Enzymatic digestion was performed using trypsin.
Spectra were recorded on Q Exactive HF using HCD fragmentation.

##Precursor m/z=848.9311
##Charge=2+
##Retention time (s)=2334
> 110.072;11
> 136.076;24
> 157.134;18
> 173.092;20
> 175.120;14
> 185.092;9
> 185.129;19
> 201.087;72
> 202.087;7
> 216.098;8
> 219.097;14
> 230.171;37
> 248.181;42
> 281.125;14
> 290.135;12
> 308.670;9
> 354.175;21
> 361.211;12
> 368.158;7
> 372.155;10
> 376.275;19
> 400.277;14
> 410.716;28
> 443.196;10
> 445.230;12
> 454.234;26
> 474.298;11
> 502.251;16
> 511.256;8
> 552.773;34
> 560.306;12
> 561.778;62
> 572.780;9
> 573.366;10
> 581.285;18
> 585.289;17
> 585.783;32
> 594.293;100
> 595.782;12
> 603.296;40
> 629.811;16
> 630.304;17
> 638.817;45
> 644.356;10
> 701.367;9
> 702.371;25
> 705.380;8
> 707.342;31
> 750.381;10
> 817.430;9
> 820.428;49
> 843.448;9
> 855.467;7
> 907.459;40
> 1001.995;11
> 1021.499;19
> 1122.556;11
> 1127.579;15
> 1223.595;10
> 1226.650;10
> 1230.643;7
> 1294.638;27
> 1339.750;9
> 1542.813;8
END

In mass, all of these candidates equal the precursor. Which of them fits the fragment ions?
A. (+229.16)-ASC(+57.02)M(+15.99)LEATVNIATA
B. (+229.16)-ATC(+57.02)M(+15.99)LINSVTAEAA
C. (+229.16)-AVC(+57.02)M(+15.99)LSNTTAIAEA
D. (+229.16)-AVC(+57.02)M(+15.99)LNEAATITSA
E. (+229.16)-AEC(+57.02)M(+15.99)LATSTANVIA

(+229.16)-AVC(+57.02)M(+15.99)LSNTTAIAEA, candidate C. Series b and y, matched ions: 0 for A, 1 for B, 11 for C, 4 for D and 0 for E.

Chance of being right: 0.99
Identified fragments: 201.087 y2-H2O | 820.428 b5 | 907.459 b6 | 230.171 tag ion | 707.342 b4 | 1294.638 b10 | 1021.499 b7 | 400.277 b2 | 219.097 y2 | 290.135 y3 | 560.306 b3 | 1122.556 b8 | 1223.595 b9 | 1230.643 b10-CH4SO